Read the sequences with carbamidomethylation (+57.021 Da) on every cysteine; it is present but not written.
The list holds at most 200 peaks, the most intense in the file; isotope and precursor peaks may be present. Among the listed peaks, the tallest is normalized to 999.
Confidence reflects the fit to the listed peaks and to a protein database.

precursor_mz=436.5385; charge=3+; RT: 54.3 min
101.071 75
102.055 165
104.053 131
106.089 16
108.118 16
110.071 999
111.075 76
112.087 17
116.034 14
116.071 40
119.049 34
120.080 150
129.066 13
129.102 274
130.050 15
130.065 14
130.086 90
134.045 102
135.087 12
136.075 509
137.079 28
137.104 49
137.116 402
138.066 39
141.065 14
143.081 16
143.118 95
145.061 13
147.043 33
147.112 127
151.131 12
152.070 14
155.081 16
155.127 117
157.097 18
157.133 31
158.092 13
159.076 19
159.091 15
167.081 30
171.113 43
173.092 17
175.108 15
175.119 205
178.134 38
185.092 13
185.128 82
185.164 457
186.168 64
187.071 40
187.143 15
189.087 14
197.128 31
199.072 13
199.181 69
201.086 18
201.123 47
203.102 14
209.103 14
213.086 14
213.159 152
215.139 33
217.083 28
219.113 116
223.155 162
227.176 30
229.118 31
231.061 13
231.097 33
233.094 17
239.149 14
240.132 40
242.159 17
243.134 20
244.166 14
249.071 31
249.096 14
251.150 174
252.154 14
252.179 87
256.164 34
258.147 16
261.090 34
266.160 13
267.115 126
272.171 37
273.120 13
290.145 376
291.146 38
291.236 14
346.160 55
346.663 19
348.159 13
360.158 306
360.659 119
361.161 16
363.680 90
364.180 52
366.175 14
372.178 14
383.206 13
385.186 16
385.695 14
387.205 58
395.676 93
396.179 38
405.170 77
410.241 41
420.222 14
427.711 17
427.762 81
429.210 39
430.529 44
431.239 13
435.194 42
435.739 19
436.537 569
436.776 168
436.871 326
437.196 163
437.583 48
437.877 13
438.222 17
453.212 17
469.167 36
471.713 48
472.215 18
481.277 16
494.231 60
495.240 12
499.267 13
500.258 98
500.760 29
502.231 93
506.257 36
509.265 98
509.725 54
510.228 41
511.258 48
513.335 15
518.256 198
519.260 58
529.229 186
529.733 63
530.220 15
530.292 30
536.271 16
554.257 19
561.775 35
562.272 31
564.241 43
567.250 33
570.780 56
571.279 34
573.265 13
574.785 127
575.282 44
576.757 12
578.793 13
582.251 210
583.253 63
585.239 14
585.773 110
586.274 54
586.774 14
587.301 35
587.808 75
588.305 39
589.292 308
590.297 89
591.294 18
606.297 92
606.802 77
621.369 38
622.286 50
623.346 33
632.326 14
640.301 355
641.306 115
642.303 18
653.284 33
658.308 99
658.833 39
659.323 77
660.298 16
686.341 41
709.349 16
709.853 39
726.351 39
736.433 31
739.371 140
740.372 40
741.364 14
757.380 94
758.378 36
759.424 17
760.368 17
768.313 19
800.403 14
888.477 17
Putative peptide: HLN[Deamidated]SEHALDDR (99%)
Error: +2.7 ppm | Intensity explained: 40% | Bonds covered: 10 of 10 | Source protein: Forkhead box protein P1 (FOXP1, Q9H334) | Protein positions: 326-336 | Organism: Homo sapiens | Neutral mass: 1306.594 Da | Order taken from the database: none
Peak identities: {"110.071": "imm. H", "436.537": "precursor+++", "290.145": "y2", "436.871": "precursor+++ isotope", "589.292": "y5", "360.158": "b6++", "582.251": "b5", "175.119": "y1", "518.256": "y4", "529.229": "y9++", "251.150": "b2", "102.055": "imm. E", "223.155": "a2", "360.659": "b6++ isotope", "585.773": "y10++", "395.676": "b7++", "363.680": "y6++", "590.297": "y5 isotope", "405.170": "y3", "111.075": "imm. H isotope", "583.253": "b5 isotope", "529.733": "y9++ isotope", "519.260": "y4 isotope", "586.274": "y10++ isotope", "364.180": "y6++ isotope", "471.713": "y8++", "430.529": "precursor-H2O+++", "564.241": "b5-H2O", "726.351": "y6", "396.179": "b7++ isotope", "291.146": "y2 isotope", "469.167": "N[Deamidated]SEH internal", "567.250": "b10++", "554.257": "a5", "472.215": "y8++ isotope", "112.087": "imm. R-NH3", "453.212": "b4", "361.161": "b6++ 2nd isotope", "366.175": "b3", "252.154": "b2 isotope", "586.774": "y10++ 2nd isotope", "158.092": "y1-NH3", "273.120": "y2-NH3"}

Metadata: Taxon: Homo sapiens. Recorded for this sample: material: prostate tissue (FFPE radical prostatectomy); extract: whole cell protein extract, SAX fractionated; method: Super-SILAC spike-in reference, Q Exactive. Proteins were subjected to digestion with trypsin. Fragmentation: HCD.